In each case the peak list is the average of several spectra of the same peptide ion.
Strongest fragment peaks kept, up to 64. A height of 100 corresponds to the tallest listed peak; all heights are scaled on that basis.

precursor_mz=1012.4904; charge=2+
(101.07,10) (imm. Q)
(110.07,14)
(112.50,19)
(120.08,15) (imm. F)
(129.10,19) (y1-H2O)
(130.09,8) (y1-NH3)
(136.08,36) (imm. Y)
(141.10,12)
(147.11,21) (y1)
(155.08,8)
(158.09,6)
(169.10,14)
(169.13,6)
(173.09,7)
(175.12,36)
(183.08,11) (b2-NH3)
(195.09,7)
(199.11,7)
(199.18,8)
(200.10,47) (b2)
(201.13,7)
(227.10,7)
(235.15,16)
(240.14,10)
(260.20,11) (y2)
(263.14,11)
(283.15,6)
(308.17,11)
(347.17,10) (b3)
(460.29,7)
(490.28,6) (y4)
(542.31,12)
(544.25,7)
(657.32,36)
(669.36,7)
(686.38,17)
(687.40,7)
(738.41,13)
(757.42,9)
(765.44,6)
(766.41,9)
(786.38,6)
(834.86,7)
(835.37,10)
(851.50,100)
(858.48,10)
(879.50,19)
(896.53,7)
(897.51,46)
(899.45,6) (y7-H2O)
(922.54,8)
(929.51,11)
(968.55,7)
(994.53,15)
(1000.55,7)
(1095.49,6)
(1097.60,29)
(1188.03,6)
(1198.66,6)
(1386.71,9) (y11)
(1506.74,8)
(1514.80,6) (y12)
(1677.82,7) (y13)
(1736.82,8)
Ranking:
- AQFYQNLQNYLETELK and a sodium ion in place of a proton (+21.982 Da), position not fixed by the fragments (fairly confident)
Organism: Escherichia coli

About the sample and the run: Sample organism: Escherichia coli. MS/MS fragmentation: HCD.